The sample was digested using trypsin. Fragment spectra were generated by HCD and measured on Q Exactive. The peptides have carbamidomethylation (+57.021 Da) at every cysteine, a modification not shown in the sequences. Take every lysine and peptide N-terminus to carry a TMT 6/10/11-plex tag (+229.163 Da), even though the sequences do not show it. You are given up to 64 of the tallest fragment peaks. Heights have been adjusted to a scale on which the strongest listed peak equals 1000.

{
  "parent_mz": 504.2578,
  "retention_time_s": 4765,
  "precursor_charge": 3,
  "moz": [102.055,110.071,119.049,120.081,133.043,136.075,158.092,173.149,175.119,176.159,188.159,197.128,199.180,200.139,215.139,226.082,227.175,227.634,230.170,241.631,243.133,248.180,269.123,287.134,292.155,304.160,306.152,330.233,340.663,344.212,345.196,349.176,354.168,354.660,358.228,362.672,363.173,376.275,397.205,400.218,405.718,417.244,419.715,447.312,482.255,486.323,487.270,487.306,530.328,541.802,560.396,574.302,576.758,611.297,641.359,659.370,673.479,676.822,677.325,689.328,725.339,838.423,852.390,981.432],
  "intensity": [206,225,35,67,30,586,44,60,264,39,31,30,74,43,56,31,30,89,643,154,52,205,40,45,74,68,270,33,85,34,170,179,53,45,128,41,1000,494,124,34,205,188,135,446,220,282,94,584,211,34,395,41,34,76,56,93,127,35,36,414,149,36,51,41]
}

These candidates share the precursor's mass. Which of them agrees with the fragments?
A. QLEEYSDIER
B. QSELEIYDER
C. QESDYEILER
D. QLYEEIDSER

The peptide is QESDYEILER (C). b and y ions with a match: 4 for A, 4 for B, 11 for C and 3 for D.

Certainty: near certain, 99%
Identified fragments: 175.12: y1; 304.16: y2; 417.24: y3; 530.33: y4; 659.37: y5; 358.23: b1; 487.27: b2; 574.30: b3; 689.33: b4; 852.39: b5; 981.43: b6; 158.09: y1-17; 287.13: y2-17; 400.22: y3-17; 641.36: y5-18; 330.23: a1; 102.06: E immonium; 136.08: Y immonium; 230.17: cleaved tag
Probable second peptide in the scan: DHENIIIAK (3+, m/z 504.30): 376.28: y1; 447.31: y2; 482.26: b2; 560.40: y3; 611.30: b3; 673.48: y4; 725.34: b4; 838.42: b5